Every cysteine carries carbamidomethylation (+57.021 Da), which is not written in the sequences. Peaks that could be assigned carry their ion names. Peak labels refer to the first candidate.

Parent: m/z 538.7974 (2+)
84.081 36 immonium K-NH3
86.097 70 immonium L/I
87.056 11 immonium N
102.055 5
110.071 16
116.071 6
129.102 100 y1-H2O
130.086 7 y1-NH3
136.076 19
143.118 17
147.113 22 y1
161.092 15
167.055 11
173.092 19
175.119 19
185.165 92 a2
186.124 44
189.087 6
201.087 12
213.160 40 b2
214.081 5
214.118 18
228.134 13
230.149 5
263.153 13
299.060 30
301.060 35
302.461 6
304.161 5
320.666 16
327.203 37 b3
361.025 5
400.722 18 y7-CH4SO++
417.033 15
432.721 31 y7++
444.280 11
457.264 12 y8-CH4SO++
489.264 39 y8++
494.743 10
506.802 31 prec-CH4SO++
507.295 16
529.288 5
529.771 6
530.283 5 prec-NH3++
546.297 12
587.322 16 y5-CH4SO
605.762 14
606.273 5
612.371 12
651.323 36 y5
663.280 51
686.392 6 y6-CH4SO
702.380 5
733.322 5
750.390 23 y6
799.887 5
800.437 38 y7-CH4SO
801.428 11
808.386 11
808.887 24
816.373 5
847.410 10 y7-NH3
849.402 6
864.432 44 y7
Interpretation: VLNVNSM[Oxidation]RK (0.99)
Theoretical neutral mass: 1075.5808 Da
Mass error: -0.5 ppm
Bonds covered: 5 of 8
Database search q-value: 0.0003
From protein: m7GpppX diphosphatase (100121865, A0A7M7GFC5)
Neutral mass: 1075.580 Da

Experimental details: This one is from Nasonia vitripennis. Proteolytic enzyme: trypsin. Data were collected on Q Exactive HF.